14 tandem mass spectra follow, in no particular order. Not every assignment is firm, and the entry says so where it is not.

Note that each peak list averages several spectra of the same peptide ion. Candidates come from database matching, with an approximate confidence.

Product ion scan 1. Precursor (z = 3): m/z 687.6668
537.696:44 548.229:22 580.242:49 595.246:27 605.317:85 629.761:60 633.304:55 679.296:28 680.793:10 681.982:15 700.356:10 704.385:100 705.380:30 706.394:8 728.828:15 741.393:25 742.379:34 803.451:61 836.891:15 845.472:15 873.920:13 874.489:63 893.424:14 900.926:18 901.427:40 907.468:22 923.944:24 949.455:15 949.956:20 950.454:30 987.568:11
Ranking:
  YPQWSHDC[+57.0215]IAVVGNISSK (confidence 0.99)
Mods: carbamidomethylation on C8
Chemical formula: C91H137N25O28S
Residues the ladder does not order: W4-C8, G13-K18
Peaks accounted for:
537.696 44 b8²⁺
548.229 22 unknown
580.242 49 unknown
595.246 27 unknown
605.317 85 y6
629.761 60 b10²⁺
633.304 55 y17³⁺
679.296 28 b11²⁺
680.793 10 unknown
681.982 15 parent-NH3³⁺
700.356 10 unknown
704.385 100 y7
705.380 30 y7 M+1
706.394 8 y7 M+2
728.828 15 b12²⁺
741.393 25 unknown
742.379 34 unknown
803.451 61 y8
836.891 15 y15²⁺
845.472 15 unknown
873.920 13 unknown
874.489 63 y9
893.424 14 unknown
900.926 18 y16²⁺
901.427 40 unknown
907.468 22 unknown
923.944 24 unknown
949.455 15 y17²⁺
949.956 20 y17²⁺ M+1
950.454 30 y17²⁺ M+2
987.568 11 y10

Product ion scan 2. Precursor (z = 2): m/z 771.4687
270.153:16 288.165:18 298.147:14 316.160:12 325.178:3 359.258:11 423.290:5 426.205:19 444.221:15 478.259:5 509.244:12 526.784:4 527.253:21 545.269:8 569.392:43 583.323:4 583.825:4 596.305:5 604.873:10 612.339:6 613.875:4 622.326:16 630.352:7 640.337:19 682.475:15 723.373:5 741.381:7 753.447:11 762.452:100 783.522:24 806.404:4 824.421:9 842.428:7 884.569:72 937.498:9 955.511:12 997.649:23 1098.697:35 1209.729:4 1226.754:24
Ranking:
  W[+15.9949]LQTITTLPILVK (confidence 0.99)
Mods: oxidation on W1
Chemical formula: C74H124N16O19
Source protein: Glycolate oxidase 1 (GO1, A0A3L6E0R4)
Residues: 219-231
Residues the ladder does not order: W1-L2, P9-I10, L11-K13
Peaks accounted for:
270.153 16 unknown
288.165 18 a2
298.147 14 b2-H2O
316.160 12 b2
325.178 3 unknown
359.258 11 y3
423.290 5 internal-PILV
426.205 19 b3-H2O
444.221 15 b3
478.259 5 unknown
509.244 12 unknown
526.784 4 unknown
527.253 21 b4-H2O
545.269 8 b4
569.392 43 y5
583.323 4 unknown
583.825 4 unknown
596.305 5 unknown
604.873 10 y11-H2O²⁺
612.339 6 unknown
613.875 4 y11²⁺
622.326 16 unknown
630.352 7 unknown
640.337 19 b5-H2O
682.475 15 y6
723.373 5 unknown
741.381 7 b6-H2O
753.447 11 unknown
762.452 100 parent-H2O²⁺
783.522 24 y7
806.404 4 unknown
824.421 9 unknown
842.428 7 b7-H2O
884.569 72 y8
937.498 9 unknown
955.511 12 b8-H2O
997.649 23 y9
1098.697 35 y10
1209.729 4 y11-NH3
1226.754 24 y11

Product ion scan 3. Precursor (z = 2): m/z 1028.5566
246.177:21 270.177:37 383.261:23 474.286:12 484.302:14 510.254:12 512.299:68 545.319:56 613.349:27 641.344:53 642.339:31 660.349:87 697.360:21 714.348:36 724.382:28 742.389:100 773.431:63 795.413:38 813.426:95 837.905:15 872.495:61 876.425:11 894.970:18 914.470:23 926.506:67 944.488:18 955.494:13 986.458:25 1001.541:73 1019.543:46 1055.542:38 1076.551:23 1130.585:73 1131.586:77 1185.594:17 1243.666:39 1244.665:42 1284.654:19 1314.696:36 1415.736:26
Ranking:
  VAVLEETALEEVLDAEVVK (confidence 0.99)
Mods: none
Chemical formula: C91H154N20O33
Residues the ladder does not order: V1-V3, E16-V17, V18-K19
Peaks accounted for:
246.177 21 y2
270.177 37 b3
383.261 23 b4
474.286 12 y4
484.302 14 a5
510.254 12 unknown
512.299 68 b5
545.319 56 y5
613.349 27 a6
641.344 53 b6
642.339 31 y6-H2O
660.349 87 y6
697.360 21 unknown
714.348 36 unknown
724.382 28 b7-H2O
742.389 100 b7
773.431 63 y7
795.413 38 b8-H2O
813.426 95 b8
837.905 15 unknown
872.495 61 y8
876.425 11 unknown
894.970 18 unknown
914.470 23 unknown
926.506 67 b9
944.488 18 unknown
955.494 13 unknown
986.458 25 unknown
1001.541 73 y9
1019.543 46 parent-H2O²⁺
1055.542 38 b10
1076.551 23 unknown
1130.585 73 y10
1131.586 77 y10 M+1
1185.594 17 unknown
1243.666 39 y11
1244.665 42 y11 M+1
1284.654 19 unknown
1314.696 36 y12
1415.736 26 y13

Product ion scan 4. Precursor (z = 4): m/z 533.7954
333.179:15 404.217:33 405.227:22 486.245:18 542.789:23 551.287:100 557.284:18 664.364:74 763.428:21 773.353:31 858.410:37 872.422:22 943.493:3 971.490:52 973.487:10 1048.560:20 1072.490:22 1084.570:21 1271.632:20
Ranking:
  VVTDKGEELIADVVLFATGR (confidence 0.90)
Mods: none
Chemical formula: C95H158N24O31
Residues the ladder does not order: V1-E8, A11-V13, T18-R20
Peaks accounted for:
333.179 15 y3
404.217 33 y4
405.227 22 unknown
486.245 18 b9²⁺
542.789 23 b10²⁺
551.287 100 y5
557.284 18 unknown
664.364 74 y6
763.428 21 y7
773.353 31 unknown
858.410 37 b8
872.422 22 unknown
943.493 3 a9
971.490 52 b9
973.487 10 unknown
1048.560 20 y10
1072.490 22 unknown
1084.570 21 b10
1271.632 20 unknown

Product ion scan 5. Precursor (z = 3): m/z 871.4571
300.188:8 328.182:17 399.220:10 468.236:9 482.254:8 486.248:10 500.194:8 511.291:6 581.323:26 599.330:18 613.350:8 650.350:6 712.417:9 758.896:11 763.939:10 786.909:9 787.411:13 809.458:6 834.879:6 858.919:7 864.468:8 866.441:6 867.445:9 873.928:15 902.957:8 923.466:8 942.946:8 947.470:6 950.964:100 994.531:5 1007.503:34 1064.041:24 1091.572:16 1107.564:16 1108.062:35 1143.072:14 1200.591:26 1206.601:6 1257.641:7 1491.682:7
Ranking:
  VLDASIIPSAEDRDEGAWVVLTQK (confidence 0.90)
Mods: none
Chemical formula: C115H186N30O39
Residues the ladder does not order: V1-L2, A10-E11, D12-G16, A17-K24
Peaks accounted for:
300.188 8 a3
328.182 17 b3
399.220 10 b4
468.236 9 b5-H2O
482.254 8 unknown
486.248 10 b5
500.194 8 internal-PSAED
511.291 6 unknown
581.323 26 b6-H2O
599.330 18 b6
613.350 8 unknown
650.350 6 unknown
712.417 9 b7
758.896 11 y13²⁺
763.939 10 unknown
786.909 9 unknown
787.411 13 unknown
809.458 6 b8
834.879 6 b16²⁺
858.919 7 y15²⁺
864.468 8 unknown
866.441 6 unknown
867.445 9 unknown
873.928 15 unknown
902.957 8 unknown
923.466 8 unknown
942.946 8 unknown
947.470 6 unknown
950.964 100 y17²⁺
994.531 5 unknown
1007.503 34 y18²⁺
1064.041 24 y19²⁺
1091.572 16 unknown
1107.564 16 y20²⁺
1108.062 35 y20²⁺ M+1
1143.072 14 y21²⁺
1200.591 26 y22²⁺
1206.601 6 unknown
1257.641 7 unknown
1491.682 7 unknown

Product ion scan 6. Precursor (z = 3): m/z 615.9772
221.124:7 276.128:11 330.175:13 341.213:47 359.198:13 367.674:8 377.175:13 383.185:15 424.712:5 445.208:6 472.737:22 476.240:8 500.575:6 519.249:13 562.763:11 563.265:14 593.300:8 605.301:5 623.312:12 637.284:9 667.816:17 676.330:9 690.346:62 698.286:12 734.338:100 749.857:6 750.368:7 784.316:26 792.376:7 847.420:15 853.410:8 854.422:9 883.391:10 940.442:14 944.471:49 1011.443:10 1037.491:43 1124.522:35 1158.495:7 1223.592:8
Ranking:
  VFTFQVSPSYPHDPPK (confidence 0.99)
Mods: none
Chemical formula: C88H124N20O24
Residues the ladder does not order: V1-T3, H12-D13, P14-K16
Peaks accounted for:
221.124 7 unknown
276.128 11 internal-FQ
330.175 13 b3-H2O
341.213 47 y3
359.198 13 unknown
367.674 8 unknown
377.175 13 internal-TFQ
383.185 15 unknown
424.712 5 unknown
445.208 6 internal-PSYP
472.737 22 unknown
476.240 8 internal-TFQV
500.575 6 unknown
519.249 13 y9²⁺
562.763 11 y10²⁺
563.265 14 y10²⁺ M+1
593.300 8 y5
605.301 5 b5-H2O
623.312 12 b5
637.284 9 unknown
667.816 17 y12-NH3²⁺
676.330 9 y12²⁺
690.346 62 y6
698.286 12 unknown
734.338 100 unknown
749.857 6 y13²⁺
750.368 7 y13²⁺ M+1
784.316 26 unknown
792.376 7 b7-NH3
847.420 15 unknown
853.410 8 y7
854.422 9 unknown
883.391 10 unknown
940.442 14 y8
944.471 49 unknown
1011.443 10 unknown
1037.491 43 y9
1124.522 35 y10
1158.495 7 unknown
1223.592 8 y11

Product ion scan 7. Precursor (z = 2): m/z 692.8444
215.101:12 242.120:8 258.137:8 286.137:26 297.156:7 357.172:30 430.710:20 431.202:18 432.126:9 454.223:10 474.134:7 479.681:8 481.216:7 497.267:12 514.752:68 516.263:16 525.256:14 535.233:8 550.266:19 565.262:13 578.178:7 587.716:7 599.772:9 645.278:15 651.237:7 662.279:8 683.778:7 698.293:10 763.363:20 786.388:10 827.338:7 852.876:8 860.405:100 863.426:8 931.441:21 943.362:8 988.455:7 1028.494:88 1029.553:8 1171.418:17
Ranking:
  VDAAPAPSGSVGSGGR (confidence 0.90)
Mods: none
Chemical formula: C56H93N19O22
Residues the ladder does not order: V1-D2, S8-R16
Peaks accounted for:
215.101 12 b2
242.120 8 unknown
258.137 8 a3
286.137 26 b3
297.156 7 unknown
357.172 30 b4
430.710 20 y10²⁺
431.202 18 unknown
432.126 9 unknown
454.223 10 b5
474.134 7 unknown
479.681 8 unknown
481.216 7 unknown
497.267 12 a6
514.752 68 y12²⁺
516.263 16 unknown
525.256 14 b6
535.233 8 unknown
550.266 19 y13²⁺
565.262 13 unknown
578.178 7 unknown
587.716 7 unknown
599.772 9 unknown
645.278 15 unknown
651.237 7 unknown
662.279 8 unknown
683.778 7 unknown
698.293 10 unknown
763.363 20 y9
786.388 10 unknown
827.338 7 unknown
852.876 8 unknown
860.405 100 y10
863.426 8 unknown
931.441 21 y11
943.362 8 unknown
988.455 7 unknown
1028.494 88 y12
1029.553 8 unknown
1171.418 17 unknown

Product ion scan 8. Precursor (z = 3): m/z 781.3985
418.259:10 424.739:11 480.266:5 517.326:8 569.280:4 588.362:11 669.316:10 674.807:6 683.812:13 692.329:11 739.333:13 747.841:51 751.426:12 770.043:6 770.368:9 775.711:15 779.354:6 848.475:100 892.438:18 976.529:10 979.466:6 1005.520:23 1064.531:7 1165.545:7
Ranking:
  VDGVVDHGIIC[+57.0215]SNQPYAVIASK (confidence 0.99)
Mods: carbamidomethylation on C11
Chemical formula: C102H164N28O33S
Residues the ladder does not order: V1-D2, G3-G8, S12-N13, I19-K22
Peaks accounted for:
418.259 10 y4
424.739 11 y8²⁺
480.266 5 unknown
517.326 8 y5
569.280 4 unknown
588.362 11 y6
669.316 10 y12²⁺
674.807 6 b13-H2O²⁺
683.812 13 b13²⁺
692.329 11 unknown
739.333 13 b14-NH3²⁺
747.841 51 b14²⁺
751.426 12 y7
770.043 6 unknown
770.368 9 unknown
775.711 15 parent-NH3³⁺
779.354 6 b8
848.475 100 y8
892.438 18 b9
976.529 10 y9
979.466 6 unknown
1005.520 23 b10
1064.531 7 y20²⁺
1165.545 7 b11

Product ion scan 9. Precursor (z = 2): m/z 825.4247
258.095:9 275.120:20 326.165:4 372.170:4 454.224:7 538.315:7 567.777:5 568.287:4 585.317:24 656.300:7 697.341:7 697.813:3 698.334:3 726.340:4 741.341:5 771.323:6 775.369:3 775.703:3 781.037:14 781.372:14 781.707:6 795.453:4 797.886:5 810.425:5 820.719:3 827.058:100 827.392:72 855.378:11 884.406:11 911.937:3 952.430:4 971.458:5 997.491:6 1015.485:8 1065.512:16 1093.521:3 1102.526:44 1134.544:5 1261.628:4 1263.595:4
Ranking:
  YALSYQEPIPVEQL (confidence 0.90)
Mods: none
Chemical formula: C77H116N16O24
Residues the ladder does not order: Y1-Q6, P10-V11, E12-L14
Peaks accounted for:
258.095 9 unknown
275.120 20 unknown
326.165 4 unknown
372.170 4 y3-NH3
454.224 7 unknown
538.315 7 unknown
567.777 5 unknown
568.287 4 y5-NH3
585.317 24 y5
656.300 7 unknown
697.341 7 unknown
697.813 3 unknown
698.334 3 a6
726.340 4 b6
741.341 5 unknown
771.323 6 unknown
775.369 3 unknown
775.703 3 unknown
781.037 14 unknown
781.372 14 unknown
781.707 6 unknown
795.453 4 y7
797.886 5 unknown
810.425 5 unknown
820.719 3 unknown
827.058 100 unknown
827.392 72 a7
855.378 11 b7
884.406 11 unknown
911.937 3 unknown
952.430 4 b8
971.458 5 unknown
997.491 6 unknown
1015.485 8 unknown
1065.512 16 b9
1093.521 3 unknown
1102.526 44 unknown
1134.544 5 unknown
1261.628 4 b11
1263.595 4 unknown

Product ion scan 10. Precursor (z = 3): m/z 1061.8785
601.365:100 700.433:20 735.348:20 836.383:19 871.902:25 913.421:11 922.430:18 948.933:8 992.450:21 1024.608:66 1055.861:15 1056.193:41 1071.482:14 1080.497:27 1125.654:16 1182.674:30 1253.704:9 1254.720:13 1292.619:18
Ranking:
  VLHQLASSTTC[+57.0215]AEAMAATSAGTPQVVPLLMK (confidence 0.90)
Mods: carbamidomethylation on C11
Chemical formula: C136H231N37O44S3
Residues the ladder does not order: V1-A14, M15-A16, P23-V25, P27-K31
Peaks accounted for:
601.365 100 y5
700.433 20 y6
735.348 20 b14²⁺
836.383 19 b16²⁺
871.902 25 b17²⁺
913.421 11 b18-H2O²⁺
922.430 18 b18²⁺
948.933 8 unknown
992.450 21 b20-H2O²⁺
1024.608 66 y9
1055.861 15 parent-H2O³⁺
1056.193 41 parent-NH3³⁺
1071.482 14 b22-H2O²⁺
1080.497 27 b22²⁺
1125.654 16 y10
1182.674 30 y11
1253.704 9 y12
1254.720 13 y12 M+1
1292.619 18 unknown

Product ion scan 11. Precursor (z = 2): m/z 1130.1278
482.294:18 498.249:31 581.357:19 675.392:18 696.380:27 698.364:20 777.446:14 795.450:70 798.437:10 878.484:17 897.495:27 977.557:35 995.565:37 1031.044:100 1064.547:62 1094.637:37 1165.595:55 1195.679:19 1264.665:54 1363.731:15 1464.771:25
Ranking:
  VVPSVVDVTVVTPYESQVTLK (confidence 0.99)
Mods: none
Chemical formula: C103H171N23O33
Residues the ladder does not order: P3-V5, P13-E15, S16-K21
Peaks accounted for:
482.294 18 b5
498.249 31 internal-PSVVD
581.357 19 b6
675.392 18 y6
696.380 27 b7
698.364 20 unknown
777.446 14 b8-H2O
795.450 70 b8
798.437 10 unknown
878.484 17 b9-H2O
897.495 27 unknown
977.557 35 b10-H2O
995.565 37 b10
1031.044 100 y19²⁺
1064.547 62 y9
1094.637 37 b11
1165.595 55 y10
1195.679 19 b12
1264.665 54 y11
1363.731 15 y12
1464.771 25 y13

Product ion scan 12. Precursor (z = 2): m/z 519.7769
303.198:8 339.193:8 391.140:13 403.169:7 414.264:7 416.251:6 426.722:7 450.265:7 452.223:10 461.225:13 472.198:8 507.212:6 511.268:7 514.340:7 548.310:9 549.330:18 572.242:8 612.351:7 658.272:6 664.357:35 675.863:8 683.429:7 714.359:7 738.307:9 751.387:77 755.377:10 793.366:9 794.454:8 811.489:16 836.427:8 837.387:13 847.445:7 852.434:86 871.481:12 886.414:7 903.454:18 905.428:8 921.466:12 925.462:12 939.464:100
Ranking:
  VSTSDVFGVK (confidence 0.99)
Mods: none
Chemical formula: C46H75N11O16
Residues the ladder does not order: V9-K10
Peaks accounted for:
303.198 8 y3
339.193 8 unknown
391.140 13 internal-STSD
403.169 7 unknown
414.264 7 unknown
416.251 6 unknown
426.722 7 y8²⁺
450.265 7 y4
452.223 10 unknown
461.225 13 unknown
472.198 8 b5-H2O
507.212 6 unknown
511.268 7 unknown
514.340 7 unknown
548.310 9 unknown
549.330 18 y5
572.242 8 unknown
612.351 7 unknown
658.272 6 unknown
664.357 35 y6
675.863 8 unknown
683.429 7 unknown
714.359 7 unknown
738.307 9 unknown
751.387 77 y7
755.377 10 unknown
793.366 9 b8
794.454 8 unknown
811.489 16 unknown
836.427 8 unknown
837.387 13 unknown
847.445 7 unknown
852.434 86 y8
871.481 12 unknown
886.414 7 unknown
903.454 18 unknown
905.428 8 unknown
921.466 12 unknown
925.462 12 unknown
939.464 100 y9

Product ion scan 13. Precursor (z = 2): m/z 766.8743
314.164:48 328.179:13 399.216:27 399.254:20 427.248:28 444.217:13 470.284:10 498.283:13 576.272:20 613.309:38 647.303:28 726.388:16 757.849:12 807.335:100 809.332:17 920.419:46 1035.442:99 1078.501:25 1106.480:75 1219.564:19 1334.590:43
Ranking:
  VVDLADIC[+57.0215]AN[+0.9840]QWK (confidence 0.80)
  VVDLADIC[+57.0215]ANQ[+0.9840]WK (confidence 0.20)
Source protein: Glyceraldehyde-3-phosphate dehydrogenase A, chloroplastic (GAPA, P09315)
Residues: 391-403
Peaks accounted for for the first candidate:
314.164 48 b3
328.179 13 internal-VDL
399.216 27 internal-VDLA
399.254 20 a4
427.248 28 b4
444.217 13 y3-NH3
470.284 10 a5
498.283 13 b5
576.272 20 y4
613.309 38 b6
647.303 28 y5
726.388 16 b7
757.849 12 parent-H2O²⁺
807.335 100 y6
809.332 17 unknown
920.419 46 y7
1035.442 99 y8
1078.501 25 unknown
1106.480 75 y9
1219.564 19 y10
1334.590 43 y11

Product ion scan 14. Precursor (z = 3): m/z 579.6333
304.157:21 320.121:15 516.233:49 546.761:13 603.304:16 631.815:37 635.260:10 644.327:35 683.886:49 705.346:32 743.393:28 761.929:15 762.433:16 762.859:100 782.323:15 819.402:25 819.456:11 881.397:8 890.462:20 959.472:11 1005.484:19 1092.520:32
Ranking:
  VIDFGLSDFVKPDER (confidence 0.99)
Mods: none
Chemical formula: C79H121N19O25
Residues the ladder does not order: P12-D13, E14-R15
Peaks accounted for:
304.157 21 y2
320.121 15 internal-DFG
516.233 49 y4
546.761 13 y9²⁺
603.304 16 y10²⁺
631.815 37 y11²⁺
635.260 10 unknown
644.327 35 y5
683.886 49 unknown
705.346 32 y12²⁺
743.393 28 y6
761.929 15 unknown
762.433 16 unknown
762.859 100 y13²⁺
782.323 15 unknown
819.402 25 y14²⁺
819.456 11 unknown
881.397 8 unknown
890.462 20 y7
959.472 11 unknown
1005.484 19 y8
1092.520 32 y9

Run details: Source organism: Zea mays. The method of fragmentation was CID.